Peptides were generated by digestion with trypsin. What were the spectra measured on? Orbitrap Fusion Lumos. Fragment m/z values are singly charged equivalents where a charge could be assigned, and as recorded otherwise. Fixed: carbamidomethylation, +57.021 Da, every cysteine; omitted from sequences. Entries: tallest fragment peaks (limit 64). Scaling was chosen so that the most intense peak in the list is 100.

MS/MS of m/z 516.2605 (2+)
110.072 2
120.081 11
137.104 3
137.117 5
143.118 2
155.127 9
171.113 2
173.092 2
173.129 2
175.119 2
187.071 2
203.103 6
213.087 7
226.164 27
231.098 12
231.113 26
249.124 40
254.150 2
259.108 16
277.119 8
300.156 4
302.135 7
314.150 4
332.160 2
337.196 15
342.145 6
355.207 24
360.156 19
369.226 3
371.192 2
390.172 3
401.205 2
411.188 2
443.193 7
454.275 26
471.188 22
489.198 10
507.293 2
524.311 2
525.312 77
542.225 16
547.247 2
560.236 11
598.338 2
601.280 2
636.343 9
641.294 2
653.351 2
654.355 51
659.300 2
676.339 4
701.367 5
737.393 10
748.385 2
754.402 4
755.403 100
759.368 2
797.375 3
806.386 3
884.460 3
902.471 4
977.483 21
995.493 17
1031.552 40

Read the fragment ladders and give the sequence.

A neutral mass of 1030.506 Da follows from the precursor at m/z 516.2605 with charge 2+.

Beginning at water plus a proton (19.018), read the y ions from the C-terminus:
y1 155.127: +136.109 = K(+8.01)
y2 226.164: +71.037 = A
y3 355.207: +129.043 = E
y4 454.275: +99.068 = V
y5 525.312: +71.037 = A
y6 654.355: +129.043 = E
y7 755.403: +101.048 = T
y8 902.471: +147.068 = F
From the end of the y ladder to the whole peptide (MH+): 129.04 = E

The peptide in the match is EFTEAVEAK(+8), at 1030.506 Da by calculation.

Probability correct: 99%
Assignments:
- imm F, 120.081
- y1-H2O, 137.117
- internal AV-CO, 143.118
- y1, 155.127
- internal AV, 171.113
- internal TE-CO, 203.103
- internal TE-H2O, 213.087
- y2, 226.164
- internal TE, 231.098
- a2, 249.124
- b2-H2O, 259.108
- b2, 277.119
- internal EAV, 300.156
- internal TEA, 302.135
- y3-H2O, 337.196
- y3, 355.207
- b3-H2O, 360.156
- internal AVEA, 371.192
- internal TEAV, 401.205
- y4, 454.275
- b4-H2O, 489.198
- y5, 525.312
- b5-H2O, 560.236
- y6-H2O, 636.343
- y6, 654.355
- b6-H2O, 659.300
- y7-H2O, 737.393
- y7, 755.403
- y8-H2O, 884.460
- y8, 902.471